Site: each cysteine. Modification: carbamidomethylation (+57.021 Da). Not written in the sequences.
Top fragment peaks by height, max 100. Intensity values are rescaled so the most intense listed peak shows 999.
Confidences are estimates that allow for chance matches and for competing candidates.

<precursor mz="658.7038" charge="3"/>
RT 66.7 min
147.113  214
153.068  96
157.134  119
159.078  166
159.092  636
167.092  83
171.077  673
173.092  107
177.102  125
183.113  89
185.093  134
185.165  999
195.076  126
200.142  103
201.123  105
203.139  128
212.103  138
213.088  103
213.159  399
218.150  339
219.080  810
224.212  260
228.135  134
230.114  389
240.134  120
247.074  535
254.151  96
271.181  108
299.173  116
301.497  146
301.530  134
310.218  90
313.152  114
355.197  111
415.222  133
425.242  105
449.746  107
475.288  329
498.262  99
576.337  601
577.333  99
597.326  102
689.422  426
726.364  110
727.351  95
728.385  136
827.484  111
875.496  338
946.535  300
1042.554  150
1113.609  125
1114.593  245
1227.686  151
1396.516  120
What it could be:
#1 LVETALTQTAAWLTGSLAK 90%
Formula: C89H148N22O28
Cleavages seen: 8 of 18
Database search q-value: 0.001
Order not shown by the fragments: L1-V2, E3-A10, G15-L17
Peak annotations: y1 147.113, y2 218.150, y5 475.288, y6 576.337, y7 689.422, y8 875.496, y9 946.535, b2 213.159, y2-NH3 201.123, b4-H2O 425.242, a2 185.165, internal TG 159.078, internal TA 173.092, internal TQ-H2O 212.103, internal TQ 230.114, internal ETAL 415.222, immonium W 159.092

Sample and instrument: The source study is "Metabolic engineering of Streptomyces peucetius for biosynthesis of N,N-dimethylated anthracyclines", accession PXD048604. The sample originates from Streptomyces peucetius subsp. caesius. Protease for the digest: trypsin. The measurements used Q Exactive HF as the mass spectrometer and HCD for fragmentation.